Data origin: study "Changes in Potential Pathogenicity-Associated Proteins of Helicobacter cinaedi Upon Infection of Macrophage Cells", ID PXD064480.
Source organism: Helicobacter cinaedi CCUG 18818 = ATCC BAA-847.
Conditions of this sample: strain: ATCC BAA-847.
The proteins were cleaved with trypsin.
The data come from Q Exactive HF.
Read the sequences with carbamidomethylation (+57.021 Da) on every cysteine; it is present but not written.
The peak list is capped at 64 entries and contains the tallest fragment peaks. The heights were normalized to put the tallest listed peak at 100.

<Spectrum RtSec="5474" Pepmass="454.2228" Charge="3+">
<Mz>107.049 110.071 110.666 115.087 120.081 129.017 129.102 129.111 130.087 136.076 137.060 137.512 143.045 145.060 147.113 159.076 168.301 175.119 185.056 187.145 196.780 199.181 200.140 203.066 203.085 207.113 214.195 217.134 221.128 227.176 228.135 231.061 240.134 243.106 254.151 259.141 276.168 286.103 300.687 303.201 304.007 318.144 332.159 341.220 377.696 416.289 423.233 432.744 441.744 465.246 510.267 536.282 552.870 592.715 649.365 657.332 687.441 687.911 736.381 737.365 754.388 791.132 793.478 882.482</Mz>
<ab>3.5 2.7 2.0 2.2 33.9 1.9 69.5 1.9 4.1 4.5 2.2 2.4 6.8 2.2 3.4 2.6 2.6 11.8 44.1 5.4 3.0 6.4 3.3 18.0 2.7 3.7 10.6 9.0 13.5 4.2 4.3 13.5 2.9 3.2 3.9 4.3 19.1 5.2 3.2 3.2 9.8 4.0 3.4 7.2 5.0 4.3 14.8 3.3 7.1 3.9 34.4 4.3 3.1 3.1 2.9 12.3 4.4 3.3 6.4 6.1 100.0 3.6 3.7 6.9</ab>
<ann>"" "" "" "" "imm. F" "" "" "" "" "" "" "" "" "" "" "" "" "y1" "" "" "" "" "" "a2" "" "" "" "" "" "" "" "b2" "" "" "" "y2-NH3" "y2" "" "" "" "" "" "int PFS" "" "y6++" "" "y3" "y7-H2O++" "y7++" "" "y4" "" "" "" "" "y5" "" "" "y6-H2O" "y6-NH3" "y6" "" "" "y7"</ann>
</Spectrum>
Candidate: DDTFKPFSFTR (confident, 99%)
PTMs: none | Monoisotopic mass: 1359.6459 Da | Precursor error: +0.5 ppm | Matched intensity: 50% | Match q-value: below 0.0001 | Source protein: GroES-like protein (HCBAA847_0027, A0AAI8QFU9) | Protein positions: 27-37 | Precursor neutral mass: 1359.647 Da